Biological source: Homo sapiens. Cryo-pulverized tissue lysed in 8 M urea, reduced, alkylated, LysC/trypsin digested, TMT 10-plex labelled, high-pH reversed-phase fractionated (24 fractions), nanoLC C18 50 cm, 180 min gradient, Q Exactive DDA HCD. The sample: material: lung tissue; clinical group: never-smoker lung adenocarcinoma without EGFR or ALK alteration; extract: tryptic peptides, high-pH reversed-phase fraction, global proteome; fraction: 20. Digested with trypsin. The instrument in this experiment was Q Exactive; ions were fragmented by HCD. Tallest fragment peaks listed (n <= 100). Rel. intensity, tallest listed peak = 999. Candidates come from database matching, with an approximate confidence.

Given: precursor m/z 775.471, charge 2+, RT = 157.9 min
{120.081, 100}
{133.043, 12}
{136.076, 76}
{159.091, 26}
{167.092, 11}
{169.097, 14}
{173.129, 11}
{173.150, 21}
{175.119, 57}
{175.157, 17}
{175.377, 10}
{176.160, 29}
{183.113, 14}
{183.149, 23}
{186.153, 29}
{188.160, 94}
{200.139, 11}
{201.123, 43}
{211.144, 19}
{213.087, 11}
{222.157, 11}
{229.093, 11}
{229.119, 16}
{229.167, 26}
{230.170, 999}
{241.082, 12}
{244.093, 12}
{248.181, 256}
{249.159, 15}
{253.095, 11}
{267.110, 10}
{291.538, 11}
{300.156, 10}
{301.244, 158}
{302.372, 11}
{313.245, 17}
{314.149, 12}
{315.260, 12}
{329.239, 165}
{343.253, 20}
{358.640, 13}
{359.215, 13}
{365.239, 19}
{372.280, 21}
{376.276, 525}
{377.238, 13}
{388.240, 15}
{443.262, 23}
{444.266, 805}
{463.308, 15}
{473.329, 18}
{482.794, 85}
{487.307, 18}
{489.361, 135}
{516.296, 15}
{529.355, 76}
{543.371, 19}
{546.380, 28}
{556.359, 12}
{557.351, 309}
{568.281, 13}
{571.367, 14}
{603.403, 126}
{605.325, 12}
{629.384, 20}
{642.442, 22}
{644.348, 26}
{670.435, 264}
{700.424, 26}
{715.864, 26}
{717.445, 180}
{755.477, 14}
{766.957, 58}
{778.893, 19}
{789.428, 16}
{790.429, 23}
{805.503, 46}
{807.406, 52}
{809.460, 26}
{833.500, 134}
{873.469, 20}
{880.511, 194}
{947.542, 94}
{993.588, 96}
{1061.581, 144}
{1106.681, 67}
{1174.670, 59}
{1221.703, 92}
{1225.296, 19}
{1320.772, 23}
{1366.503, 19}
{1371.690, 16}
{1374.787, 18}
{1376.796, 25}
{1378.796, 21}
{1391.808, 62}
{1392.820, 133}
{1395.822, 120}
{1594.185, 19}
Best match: [+229.1629]-VDILYNNIK[+229.1629]
How sure: 99%
Modifications: a TMT 6/10/11-plex tag on the N-terminus and a TMT 6/10/11-plex tag on K9
Chemical formula: C66[13C]8H122N14[15N]2O19
Bond coverage: 8 of 8
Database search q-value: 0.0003
Precursor neutral mass: 1548.927 Da
Peak identities: 136.076 -> Imm-Y | 201.123 -> internal-DI-CO | 229.093 -> internal-NN | 229.119 -> internal-DI | 230.170 -> tag ion | 301.244 -> a1 | 329.239 -> b1 | 376.276 -> y1 | 444.266 -> b2 | 489.361 -> y2 | 529.355 -> a3 | 557.351 -> b3 | 603.403 -> y3 | 642.442 -> a4 | 670.435 -> b4 | 700.424 -> y4-NH3 | 717.445 -> y4 | 766.957 -> p-NH3^2+ | 805.503 -> a5 | 833.500 -> b5 | 880.511 -> y5 | 947.542 -> b6 | 993.588 -> y6 | 1061.581 -> b7 | 1106.681 -> y7 | 1174.670 -> b8 | 1221.703 -> y8